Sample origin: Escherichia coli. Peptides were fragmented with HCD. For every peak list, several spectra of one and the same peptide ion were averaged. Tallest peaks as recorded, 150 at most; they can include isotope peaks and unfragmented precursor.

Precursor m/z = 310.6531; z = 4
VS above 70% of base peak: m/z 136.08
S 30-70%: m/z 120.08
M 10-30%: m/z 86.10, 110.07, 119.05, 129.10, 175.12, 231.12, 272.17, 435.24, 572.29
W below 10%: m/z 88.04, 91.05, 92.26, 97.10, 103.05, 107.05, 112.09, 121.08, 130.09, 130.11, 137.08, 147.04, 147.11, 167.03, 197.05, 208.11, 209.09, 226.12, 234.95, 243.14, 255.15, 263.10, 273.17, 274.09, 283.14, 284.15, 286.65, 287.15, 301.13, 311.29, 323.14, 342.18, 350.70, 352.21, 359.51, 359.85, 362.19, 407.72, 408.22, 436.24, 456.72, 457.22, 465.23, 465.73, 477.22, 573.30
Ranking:
1) YFDNKHYPR (confidence 99%)
Mods: none; Formula: C58H78N16O15; Theoretical neutral mass: 1238.5833 Da; Protein's organism: Escherichia coli; Residues whose order the peaks leave open: none
Fragment annotation:
| m/z | ion |
|---|---|
| 136.08 | immonium Y |
| 120.08 | immonium F |
| 272.17 | y2 |
| 175.12 | y1 |
| 435.24 | y3 |
| 572.29 | y4 |
| 110.07 | immonium H |
| 465.23 | y7++ |
| 286.65 | y4++ |
| 137.08 | immonium Y iso1 |
| 121.08 | immonium F iso1 |
| 407.72 | y6++ |
| 283.14 | a2 |
| 456.72 | y7-NH3++ |
| 573.30 | y4 iso1 |
| 465.73 | y7++ iso1 |
| 255.15 | y2-NH3 |
| 436.24 | y3 iso1 |
| 273.17 | y2 iso1 |
| 350.70 | y5++ |
| 243.14 | NK internal |
| 287.15 | y4++ iso1 |
| 88.04 | immonium D |
| 408.22 | y6++ iso1 |
| 457.22 | y7-NH3++ iso1 |
| 112.09 | immonium R-NH3 |
| 301.13 | HY internal |
| 359.51 | y8+++ |
| 263.10 | FD internal |
| 284.15 | a2 iso1 |
| 359.85 | y8+++ iso1 |
| 342.18 | y5-NH3++ |